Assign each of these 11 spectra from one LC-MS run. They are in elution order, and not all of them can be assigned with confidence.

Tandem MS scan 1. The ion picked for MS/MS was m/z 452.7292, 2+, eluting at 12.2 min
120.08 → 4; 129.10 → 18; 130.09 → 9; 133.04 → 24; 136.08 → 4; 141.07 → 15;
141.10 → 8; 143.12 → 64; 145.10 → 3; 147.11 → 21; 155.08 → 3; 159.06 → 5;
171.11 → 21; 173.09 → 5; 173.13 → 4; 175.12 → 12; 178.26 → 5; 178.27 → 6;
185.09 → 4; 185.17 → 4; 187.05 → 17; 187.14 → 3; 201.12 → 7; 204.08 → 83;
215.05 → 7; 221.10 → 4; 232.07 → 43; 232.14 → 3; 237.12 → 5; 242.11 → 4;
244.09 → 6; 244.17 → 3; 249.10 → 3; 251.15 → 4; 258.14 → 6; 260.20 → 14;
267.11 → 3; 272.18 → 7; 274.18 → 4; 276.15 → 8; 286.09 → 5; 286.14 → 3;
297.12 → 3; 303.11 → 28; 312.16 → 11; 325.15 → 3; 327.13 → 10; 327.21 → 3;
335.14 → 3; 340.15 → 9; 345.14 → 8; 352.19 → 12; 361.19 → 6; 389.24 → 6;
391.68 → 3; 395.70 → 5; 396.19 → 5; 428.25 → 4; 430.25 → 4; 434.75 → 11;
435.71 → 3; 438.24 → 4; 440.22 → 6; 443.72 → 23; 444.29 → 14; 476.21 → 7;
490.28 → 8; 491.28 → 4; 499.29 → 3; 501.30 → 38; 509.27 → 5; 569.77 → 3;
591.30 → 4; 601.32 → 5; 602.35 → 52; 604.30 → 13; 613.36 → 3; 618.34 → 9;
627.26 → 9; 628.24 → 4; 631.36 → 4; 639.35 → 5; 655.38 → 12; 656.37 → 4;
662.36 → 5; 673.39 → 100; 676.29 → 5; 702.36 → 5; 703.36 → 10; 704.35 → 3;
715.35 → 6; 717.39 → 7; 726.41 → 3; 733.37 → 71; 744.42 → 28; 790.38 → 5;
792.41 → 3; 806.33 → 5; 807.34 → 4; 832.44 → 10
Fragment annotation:
147.11  y1+
260.20  y2+
444.29  y4+
501.30  y5+
602.35  y6+
673.39  y7+
744.42  y8+
232.07  b2+
303.11  b3+
129.10  y1-H2O+
130.09  y1-NH3+
655.38  y7-H2O+
726.41  y8-H2O+
627.26  b7-H2O+
133.04  a1+
204.08  a2+
443.72  parent-H2O++
145.10  int(AT-CO)
155.08  int(GP)
173.09  int(AT)
173.13  int(SI-CO)
185.09  int(PS)
201.12  int(SI)
242.11  int(GPS)
Candidates: {"C(+57.02)AATGPSIK": "99%"}
Taxon: Mus musculus
Observed mass: 903.444 Da
Peptide ends: one end was not made by the enzyme
Stretches of unproven order: P6-S7

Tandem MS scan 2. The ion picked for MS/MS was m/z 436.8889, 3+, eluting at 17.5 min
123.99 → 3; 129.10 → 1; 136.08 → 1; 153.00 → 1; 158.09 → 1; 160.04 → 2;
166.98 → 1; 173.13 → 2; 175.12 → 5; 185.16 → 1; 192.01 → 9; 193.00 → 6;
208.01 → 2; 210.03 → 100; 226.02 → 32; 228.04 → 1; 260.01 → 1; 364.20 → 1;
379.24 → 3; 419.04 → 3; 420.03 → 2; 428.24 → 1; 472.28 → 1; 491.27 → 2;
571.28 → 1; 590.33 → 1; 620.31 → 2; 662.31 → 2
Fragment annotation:
491.27  y4+
620.31  y5+
129.10  y1-H2O+
571.28  b5-H2O+
Candidates: {"KEETTVEVNMK as its M+1 isotope": "60%"}
Observed mass: 1307.645 Da (M+1 peak)

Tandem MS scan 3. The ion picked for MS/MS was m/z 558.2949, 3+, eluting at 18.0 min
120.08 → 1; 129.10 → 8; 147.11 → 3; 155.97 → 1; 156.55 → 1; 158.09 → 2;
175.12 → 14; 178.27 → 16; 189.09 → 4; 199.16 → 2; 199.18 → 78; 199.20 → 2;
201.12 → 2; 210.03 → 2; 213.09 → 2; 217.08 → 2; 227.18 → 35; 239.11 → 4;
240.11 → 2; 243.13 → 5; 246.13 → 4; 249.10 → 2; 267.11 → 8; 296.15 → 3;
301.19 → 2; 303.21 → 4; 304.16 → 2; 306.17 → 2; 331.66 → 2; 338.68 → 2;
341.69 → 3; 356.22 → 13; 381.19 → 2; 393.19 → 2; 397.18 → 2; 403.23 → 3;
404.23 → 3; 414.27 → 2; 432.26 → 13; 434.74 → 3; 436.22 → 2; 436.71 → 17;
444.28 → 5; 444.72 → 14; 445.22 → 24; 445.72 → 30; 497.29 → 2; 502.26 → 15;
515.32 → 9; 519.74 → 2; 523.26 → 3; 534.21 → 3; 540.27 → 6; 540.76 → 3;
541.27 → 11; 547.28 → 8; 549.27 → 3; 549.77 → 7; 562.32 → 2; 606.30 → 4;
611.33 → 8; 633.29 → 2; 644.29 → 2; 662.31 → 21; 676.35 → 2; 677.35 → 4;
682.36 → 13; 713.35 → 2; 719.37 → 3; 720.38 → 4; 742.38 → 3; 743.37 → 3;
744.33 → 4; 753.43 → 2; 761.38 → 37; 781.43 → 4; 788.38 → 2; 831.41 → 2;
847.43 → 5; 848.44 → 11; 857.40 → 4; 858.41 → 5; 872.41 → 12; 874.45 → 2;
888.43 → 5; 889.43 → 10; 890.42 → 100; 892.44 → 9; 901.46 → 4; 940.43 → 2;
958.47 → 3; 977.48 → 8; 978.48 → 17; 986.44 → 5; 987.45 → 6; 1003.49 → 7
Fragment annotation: -
Candidates: no peptide assigned
Observed mass: 1671.863 Da

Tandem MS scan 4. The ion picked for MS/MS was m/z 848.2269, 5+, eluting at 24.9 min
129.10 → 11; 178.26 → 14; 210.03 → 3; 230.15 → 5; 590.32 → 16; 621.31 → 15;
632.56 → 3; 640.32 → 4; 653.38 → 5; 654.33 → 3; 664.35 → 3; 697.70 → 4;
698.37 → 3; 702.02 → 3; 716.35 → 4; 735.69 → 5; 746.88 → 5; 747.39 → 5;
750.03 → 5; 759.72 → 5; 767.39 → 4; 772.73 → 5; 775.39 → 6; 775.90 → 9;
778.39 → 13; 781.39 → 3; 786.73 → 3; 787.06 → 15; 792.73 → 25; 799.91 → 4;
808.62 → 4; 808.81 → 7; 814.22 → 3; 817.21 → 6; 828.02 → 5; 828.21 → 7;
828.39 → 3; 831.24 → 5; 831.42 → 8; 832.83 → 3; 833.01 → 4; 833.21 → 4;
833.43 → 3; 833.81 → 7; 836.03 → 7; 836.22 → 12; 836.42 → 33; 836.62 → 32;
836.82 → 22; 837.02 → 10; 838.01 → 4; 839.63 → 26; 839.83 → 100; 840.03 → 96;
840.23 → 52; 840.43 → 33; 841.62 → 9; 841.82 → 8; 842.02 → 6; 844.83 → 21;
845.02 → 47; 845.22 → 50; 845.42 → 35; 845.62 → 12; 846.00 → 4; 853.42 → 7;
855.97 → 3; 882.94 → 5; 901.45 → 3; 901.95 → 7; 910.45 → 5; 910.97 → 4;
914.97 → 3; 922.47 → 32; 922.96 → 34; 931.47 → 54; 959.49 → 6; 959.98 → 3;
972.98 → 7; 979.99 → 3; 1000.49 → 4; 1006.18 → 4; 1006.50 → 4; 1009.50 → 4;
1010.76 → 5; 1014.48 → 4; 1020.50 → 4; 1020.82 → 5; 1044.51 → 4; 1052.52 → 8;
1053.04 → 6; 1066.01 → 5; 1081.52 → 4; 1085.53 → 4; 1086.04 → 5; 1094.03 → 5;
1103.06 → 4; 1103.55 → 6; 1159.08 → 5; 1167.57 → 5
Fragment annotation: -
Candidates: unknown
Observed mass: 4236.098 Da

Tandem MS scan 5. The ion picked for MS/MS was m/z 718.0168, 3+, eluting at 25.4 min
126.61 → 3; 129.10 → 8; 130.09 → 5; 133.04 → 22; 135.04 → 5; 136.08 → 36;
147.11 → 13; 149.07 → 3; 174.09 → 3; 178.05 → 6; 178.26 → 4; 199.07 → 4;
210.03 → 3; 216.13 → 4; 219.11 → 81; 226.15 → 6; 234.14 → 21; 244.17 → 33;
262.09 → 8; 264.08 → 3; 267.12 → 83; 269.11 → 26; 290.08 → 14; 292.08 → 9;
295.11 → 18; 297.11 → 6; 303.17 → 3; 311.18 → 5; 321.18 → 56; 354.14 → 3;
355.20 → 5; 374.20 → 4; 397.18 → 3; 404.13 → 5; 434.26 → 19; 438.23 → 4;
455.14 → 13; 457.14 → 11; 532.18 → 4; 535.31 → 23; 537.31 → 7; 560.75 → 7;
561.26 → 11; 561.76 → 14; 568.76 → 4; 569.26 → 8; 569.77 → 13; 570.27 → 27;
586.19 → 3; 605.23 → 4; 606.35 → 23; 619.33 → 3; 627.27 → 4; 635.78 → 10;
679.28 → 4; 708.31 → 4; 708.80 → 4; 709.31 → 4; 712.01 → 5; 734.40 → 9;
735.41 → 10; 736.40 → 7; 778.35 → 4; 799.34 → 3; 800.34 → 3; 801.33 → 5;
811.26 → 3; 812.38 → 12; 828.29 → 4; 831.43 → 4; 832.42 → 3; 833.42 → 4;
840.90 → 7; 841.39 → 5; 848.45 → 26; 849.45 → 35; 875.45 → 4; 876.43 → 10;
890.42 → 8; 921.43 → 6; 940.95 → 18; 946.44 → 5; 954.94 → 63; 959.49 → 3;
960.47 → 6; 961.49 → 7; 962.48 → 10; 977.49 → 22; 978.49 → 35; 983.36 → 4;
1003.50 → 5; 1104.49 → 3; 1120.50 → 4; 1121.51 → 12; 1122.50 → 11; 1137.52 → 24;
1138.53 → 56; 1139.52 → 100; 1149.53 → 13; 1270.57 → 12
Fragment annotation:
147.11  y1+
244.17  y2+
1149.53  y11+
921.43  y17++
311.18  b3+
619.33  b6+
374.20  b7++
875.45  b8+
438.23  b8++
1003.50  b9+
812.38  b15++
840.90  b16++
890.42  b17++
954.94  b18++
129.10  y1-H2O+
130.09  y1-NH3+
226.15  y2-H2O+
355.20  y3-H2O+
946.44  b18-NH3++
712.01  parent-H2O+++
Candidates: {"GPRPPNQQQPIEGSDGVEPK with a sodium ion in place of a proton (+21.982 Da) (unlocalised)": "40%"}
Observed mass: 2151.029 Da

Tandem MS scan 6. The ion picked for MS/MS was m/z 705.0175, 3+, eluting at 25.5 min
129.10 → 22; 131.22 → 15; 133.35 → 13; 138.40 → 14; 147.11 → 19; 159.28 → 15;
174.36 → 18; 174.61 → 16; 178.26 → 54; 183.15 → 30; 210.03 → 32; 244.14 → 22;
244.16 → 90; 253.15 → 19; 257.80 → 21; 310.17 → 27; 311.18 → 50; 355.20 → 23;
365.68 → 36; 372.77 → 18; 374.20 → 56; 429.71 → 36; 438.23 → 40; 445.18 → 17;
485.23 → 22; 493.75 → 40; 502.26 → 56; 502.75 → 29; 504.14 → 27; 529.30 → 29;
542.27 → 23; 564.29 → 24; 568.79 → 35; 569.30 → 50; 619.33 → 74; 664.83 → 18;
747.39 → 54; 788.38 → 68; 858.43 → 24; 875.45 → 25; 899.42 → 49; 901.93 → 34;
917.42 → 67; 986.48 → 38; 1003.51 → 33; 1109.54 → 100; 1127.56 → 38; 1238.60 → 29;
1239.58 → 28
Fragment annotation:
147.11  y1+
244.16  y2+
529.30  y5+
788.38  y8+
917.42  y9+
1127.56  y11+
564.29  y11++
1238.60  y12+
901.93  y17++
311.18  b3+
253.15  b5++
619.33  b6+
310.17  b6++
747.39  b7+
374.20  b7++
875.45  b8+
438.23  b8++
986.48  b9+
493.75  b9++
542.27  b10++
129.10  y1-H2O+
355.20  y3-H2O+
899.42  y9-H2O+
244.14  b5-H2O++
365.68  b7-NH3++
858.43  b8-NH3+
429.71  b8-NH3++
485.23  b9-NH3++
Candidates: {"GPRPPNQQQ(-17.03)PIEGSDGVEPK": "50%", "GPRPPNQQ(-17.03)QPIEGSDGVEPK": "25%"}
Too few site-determining ions to place the modification firmly.
Observed mass: 2112.031 Da

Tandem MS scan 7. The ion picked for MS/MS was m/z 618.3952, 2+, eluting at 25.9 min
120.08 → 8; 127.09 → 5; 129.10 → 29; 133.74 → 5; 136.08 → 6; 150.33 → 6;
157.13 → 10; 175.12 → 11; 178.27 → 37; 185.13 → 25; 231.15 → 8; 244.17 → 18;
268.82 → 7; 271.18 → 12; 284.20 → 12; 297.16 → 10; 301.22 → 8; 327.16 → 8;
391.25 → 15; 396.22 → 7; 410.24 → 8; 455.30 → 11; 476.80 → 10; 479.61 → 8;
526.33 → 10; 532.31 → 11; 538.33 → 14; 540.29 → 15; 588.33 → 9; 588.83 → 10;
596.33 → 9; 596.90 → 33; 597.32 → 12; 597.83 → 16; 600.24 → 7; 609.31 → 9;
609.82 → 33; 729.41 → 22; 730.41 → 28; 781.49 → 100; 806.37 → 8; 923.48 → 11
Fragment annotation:
244.17  y2+
781.49  y7+
391.25  y7++
476.80  y8++
526.33  y9++
185.13  b2+
284.20  b3+
455.30  b4+
129.10  y1-H2O+
157.13  a2+
297.16  int(PQA)
410.24  int(PQAI)
538.33  int(PQAIK)
Candidates: {"ALVK(+43.01)PQAIKPK": "40%"}
Observed mass: 1234.776 Da

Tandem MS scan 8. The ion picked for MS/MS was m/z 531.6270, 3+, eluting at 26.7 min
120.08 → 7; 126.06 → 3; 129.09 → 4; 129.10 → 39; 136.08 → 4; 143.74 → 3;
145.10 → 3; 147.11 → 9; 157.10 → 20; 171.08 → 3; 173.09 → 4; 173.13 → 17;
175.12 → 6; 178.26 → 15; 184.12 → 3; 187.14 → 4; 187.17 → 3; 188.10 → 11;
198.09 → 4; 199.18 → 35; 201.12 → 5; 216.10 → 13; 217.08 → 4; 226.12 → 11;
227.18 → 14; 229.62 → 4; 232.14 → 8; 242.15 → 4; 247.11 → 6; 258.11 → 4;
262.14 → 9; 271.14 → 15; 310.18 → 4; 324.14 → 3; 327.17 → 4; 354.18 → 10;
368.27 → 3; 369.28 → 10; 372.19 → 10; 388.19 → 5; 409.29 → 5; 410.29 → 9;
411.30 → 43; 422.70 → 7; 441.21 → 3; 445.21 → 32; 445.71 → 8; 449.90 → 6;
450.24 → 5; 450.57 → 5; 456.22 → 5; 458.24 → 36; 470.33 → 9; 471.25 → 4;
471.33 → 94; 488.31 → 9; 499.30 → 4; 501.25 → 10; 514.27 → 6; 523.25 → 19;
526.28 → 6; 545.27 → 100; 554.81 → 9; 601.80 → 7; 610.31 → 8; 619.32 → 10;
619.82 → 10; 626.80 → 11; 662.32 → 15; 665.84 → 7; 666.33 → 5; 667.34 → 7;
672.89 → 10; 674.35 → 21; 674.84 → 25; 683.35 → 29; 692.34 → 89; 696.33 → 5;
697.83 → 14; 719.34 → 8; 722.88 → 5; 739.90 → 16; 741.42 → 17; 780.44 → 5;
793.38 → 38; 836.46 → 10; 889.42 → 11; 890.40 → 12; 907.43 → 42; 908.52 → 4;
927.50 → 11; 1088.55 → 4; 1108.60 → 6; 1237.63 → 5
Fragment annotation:
147.11  y1+
262.14  y2+
667.34  y5+
908.52  y7+
1108.60  y9+
554.81  y9++
1237.63  y10+
619.32  y10++
683.35  y11++
739.90  y12++
227.18  b2+
129.10  y1-H2O+
610.31  y10-H2O++
674.35  y11-H2O++
674.84  y11-NH3++
199.18  a2+
136.08  imm Y
619.82  y10++ isotope
Candidates: {"ILQEAEKLNYKDK as its M+1 isotope": "99%"}
Taxon: Mus musculus
Observed mass: 1591.859 Da (M+1 peak)
Stretches of unproven order: A5-E6, K7-L8, N9-K11

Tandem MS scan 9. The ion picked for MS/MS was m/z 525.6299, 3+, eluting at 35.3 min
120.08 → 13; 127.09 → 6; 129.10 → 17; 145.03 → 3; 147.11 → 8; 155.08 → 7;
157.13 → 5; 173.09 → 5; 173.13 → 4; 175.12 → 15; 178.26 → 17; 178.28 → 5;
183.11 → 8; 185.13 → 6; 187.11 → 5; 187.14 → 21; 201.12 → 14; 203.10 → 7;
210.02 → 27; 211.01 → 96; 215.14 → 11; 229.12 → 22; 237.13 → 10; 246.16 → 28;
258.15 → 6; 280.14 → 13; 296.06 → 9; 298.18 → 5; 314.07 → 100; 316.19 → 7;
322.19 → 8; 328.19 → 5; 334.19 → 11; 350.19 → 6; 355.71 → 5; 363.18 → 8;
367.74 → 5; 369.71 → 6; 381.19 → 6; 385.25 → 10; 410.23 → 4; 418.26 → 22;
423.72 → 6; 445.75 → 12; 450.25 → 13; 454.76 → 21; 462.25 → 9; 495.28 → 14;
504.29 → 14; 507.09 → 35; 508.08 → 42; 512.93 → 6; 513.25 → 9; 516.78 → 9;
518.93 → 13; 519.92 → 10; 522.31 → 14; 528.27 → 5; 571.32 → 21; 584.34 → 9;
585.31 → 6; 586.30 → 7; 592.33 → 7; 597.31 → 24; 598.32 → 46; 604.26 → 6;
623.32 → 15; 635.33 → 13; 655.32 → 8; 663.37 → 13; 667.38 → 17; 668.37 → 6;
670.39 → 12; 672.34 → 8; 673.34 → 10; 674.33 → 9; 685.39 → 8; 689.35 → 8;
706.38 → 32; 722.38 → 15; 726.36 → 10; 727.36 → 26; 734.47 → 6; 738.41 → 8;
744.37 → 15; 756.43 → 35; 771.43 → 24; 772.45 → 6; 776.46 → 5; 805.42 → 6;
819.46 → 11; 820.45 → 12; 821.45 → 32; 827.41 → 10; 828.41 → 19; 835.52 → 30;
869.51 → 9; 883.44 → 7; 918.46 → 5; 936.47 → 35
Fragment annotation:
147.11  y1+
363.18  y3+
635.33  y5+
706.38  y6+
819.46  y7+
410.23  y7++
445.75  y8++
584.34  b6+
685.39  b7+
756.43  b8+
869.51  b9+
129.10  y1-H2O+
258.15  y2-H2O+
173.09  y3-H2O++
689.35  y6-NH3+
667.38  b7-H2O+
668.37  b7-NH3+
334.19  b7-H2O++
738.41  b8-H2O+
369.71  b8-H2O++
Candidates: {"KLEAAATALATK(+43.01)SEK": "85%"}
Taxon: Mus musculus
Observed mass: 1573.868 Da
Stretches of unproven order: K1-A6, T11-K12, S13-E14

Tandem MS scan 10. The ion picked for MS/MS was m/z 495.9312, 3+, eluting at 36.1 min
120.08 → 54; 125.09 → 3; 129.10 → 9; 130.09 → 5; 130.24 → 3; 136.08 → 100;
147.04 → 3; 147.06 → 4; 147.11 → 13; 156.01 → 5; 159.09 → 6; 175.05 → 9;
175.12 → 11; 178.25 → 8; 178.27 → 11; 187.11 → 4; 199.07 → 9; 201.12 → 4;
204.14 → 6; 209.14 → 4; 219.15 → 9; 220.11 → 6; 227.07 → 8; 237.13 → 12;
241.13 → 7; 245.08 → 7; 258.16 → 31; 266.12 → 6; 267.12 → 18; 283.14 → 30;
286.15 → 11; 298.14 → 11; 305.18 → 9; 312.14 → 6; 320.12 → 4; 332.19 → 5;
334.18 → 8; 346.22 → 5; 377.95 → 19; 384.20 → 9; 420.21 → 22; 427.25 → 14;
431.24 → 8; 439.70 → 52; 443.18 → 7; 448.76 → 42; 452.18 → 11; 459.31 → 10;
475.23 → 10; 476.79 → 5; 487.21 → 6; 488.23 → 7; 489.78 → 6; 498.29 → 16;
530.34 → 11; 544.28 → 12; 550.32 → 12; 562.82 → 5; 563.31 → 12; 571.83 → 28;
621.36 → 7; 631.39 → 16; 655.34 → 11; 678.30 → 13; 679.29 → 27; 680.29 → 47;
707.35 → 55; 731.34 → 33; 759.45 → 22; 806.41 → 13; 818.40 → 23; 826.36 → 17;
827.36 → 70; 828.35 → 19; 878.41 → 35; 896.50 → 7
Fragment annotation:
175.12  y1+
346.22  y2+
459.31  y3+
530.34  y4+
631.39  y5+
759.45  y6+
896.50  y7+
448.76  y7++
498.29  y8++
571.83  y9++
621.36  y10++
245.08  b2+
489.78  y8-NH3++
562.82  y9-H2O++
563.31  y9-NH3++
227.07  b2-H2O+
384.20  int(FVH)
120.08  imm F
Candidates: {"EDVFVHQTAIK(+43.01)R": "90%"}
Taxon: Mus musculus
Observed mass: 1484.772 Da
Stretches of unproven order: E1-D2

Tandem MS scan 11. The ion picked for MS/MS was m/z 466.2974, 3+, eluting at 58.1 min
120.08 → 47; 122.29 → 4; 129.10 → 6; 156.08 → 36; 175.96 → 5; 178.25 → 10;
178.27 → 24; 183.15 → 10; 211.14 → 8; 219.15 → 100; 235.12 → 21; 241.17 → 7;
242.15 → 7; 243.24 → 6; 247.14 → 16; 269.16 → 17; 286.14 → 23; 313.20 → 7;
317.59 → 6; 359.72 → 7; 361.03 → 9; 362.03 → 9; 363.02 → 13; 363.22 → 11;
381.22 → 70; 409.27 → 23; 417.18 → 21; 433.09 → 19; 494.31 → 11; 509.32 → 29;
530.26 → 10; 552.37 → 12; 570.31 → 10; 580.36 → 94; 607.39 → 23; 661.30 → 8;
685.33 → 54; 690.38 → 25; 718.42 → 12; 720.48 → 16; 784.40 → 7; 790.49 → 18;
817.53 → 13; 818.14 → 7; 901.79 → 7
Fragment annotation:
381.22  y3+
494.31  y4+
607.39  y5+
720.48  y6+
817.53  y7+
409.27  y7++
313.20  b2+
509.32  b4+
580.36  b5+
790.49  b7+
363.22  y3-H2O+
129.10  a1+
552.37  a5+
Candidates: {"(+43.01)-IRPVAPLLIPHK": "75%"}
Observed mass: 1395.870 Da

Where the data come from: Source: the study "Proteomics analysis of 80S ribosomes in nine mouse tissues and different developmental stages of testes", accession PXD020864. The sample derives from Mus musculus. Recorded for this sample: material: testis; time: 4 weeks postnatal; extract: 80S ribosome (monosome) proteins. Digestion protease: trypsin. The instrument was Orbitrap Fusion Lumos, and the fragmentation method was HCD.